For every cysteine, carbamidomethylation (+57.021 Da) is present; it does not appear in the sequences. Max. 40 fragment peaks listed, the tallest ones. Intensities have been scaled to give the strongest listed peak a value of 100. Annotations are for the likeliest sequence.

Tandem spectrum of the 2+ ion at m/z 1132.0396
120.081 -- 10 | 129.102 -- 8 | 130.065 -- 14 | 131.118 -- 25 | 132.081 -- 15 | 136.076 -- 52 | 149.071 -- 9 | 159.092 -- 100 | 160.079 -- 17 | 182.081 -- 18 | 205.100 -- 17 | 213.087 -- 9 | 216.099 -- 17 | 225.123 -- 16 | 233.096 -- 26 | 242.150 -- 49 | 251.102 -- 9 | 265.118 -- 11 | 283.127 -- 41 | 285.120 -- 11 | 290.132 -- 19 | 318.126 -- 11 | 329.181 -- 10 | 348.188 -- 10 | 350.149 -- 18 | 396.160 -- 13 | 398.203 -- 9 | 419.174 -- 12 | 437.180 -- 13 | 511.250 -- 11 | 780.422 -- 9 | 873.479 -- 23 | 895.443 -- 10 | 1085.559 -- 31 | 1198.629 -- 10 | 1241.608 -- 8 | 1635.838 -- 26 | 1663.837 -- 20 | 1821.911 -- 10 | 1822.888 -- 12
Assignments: y1 +Y = 182.081, y2 +T = 283.127, b2 +IQ = 242.150, b3 +S = 329.181, b8 = 873.479, b10 +PD = 1085.559, b11 +I = 1198.629, b15 = 1663.837, y2-H2O = 265.118, y3-H2O = 396.160, b2-NH3 = 225.123, b4-H2O = 398.203, a15 = 1635.838, int MT-CO = 205.100, int PD = 213.087, int QS = 216.099, int MT = 233.096, int SY = 251.102, int WM-CO = 290.132, int WM = 318.126, int YW = 350.149, int WMT = 419.174, int SYW = 437.180, immonium Y = 136.076, immonium W = 159.092
Assignment: IQSSVTTRPDISQSYWMTY - fairly high, 90%
Monoisotopic mass: 2262.0627 Da | Precursor mass error: +0.9 ppm | Share of listed intensity explained: 76% | Cleavages seen: 8 of 18 | Source protein: ATP-dependent RNA helicase DeaD (deaD, B4F2C5) | Position in protein: 216-234 | Observed mass: 2262.065 Da | Termini: one end was not made by the enzyme | Residues whose order the peaks leave open: I1-Q2, S4-R8, P9-D10, S12-Y15, W16-M17

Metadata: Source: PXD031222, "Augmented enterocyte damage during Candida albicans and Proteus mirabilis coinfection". The study covers Candida albicans and Proteus mirabilis HI4320. Sample details: strain: HI4320; medium: KBM cell culture medium; treatment: none (unconditioned medium); time: 5 h. Protein digestion was performed with trypsin. Spectrometer: Q Exactive HF.